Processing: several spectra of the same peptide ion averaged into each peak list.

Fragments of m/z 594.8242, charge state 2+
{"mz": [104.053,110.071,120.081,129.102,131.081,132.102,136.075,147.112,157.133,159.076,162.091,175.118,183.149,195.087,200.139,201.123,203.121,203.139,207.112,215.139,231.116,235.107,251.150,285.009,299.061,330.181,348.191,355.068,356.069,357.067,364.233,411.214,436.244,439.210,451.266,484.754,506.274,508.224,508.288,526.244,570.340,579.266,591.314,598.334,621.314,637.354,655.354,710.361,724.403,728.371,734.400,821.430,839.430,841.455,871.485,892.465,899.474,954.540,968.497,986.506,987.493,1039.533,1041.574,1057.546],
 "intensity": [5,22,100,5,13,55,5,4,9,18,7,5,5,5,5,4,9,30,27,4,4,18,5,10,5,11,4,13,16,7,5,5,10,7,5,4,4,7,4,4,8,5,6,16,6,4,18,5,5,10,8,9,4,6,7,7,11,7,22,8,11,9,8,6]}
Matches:
- FSIIHGPFSAL [0.99]
Modifications: none
Formula: C58H85N13O14
Calculated monoisotopic mass: 1187.6339 Da
Cleavages seen: 9 of 10
Protein: Ribosomal RNA small subunit methyltransferase H (rsmH, P60390)
Position in protein: 72-82
Species: Escherichia coli
Order not shown by the fragments: P7-F8
Fragment ions: 132.102 y1; 203.139 y2; 591.314 y6; 728.371 y7; 841.455 y8; 954.540 y9; 1041.574 y10; 235.107 b2; 348.191 b3; 598.334 b5; 655.354 b6; 899.474 b8; 986.506 b9; 1057.546 b10; 710.361 y7-H2O; 330.181 b3-H2O; 734.400 b7-H2O; 968.497 b9-H2O; 484.754 b9-H2O²⁺; 1039.533 b10-H2O; 207.112 a2; 570.340 a5; 871.485 a8; 131.081 int(SA-CO); 159.076 int(SA); 195.087 int(HG); 201.123 int(SI); 251.150 int(IH); 364.233 int(IIH); 439.210 int(HGPF); 451.266 int(SIIH); 110.071 imm H; 120.081 imm F

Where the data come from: In terms of species, the sample is from Escherichia coli. Fragmentation was carried out by HCD.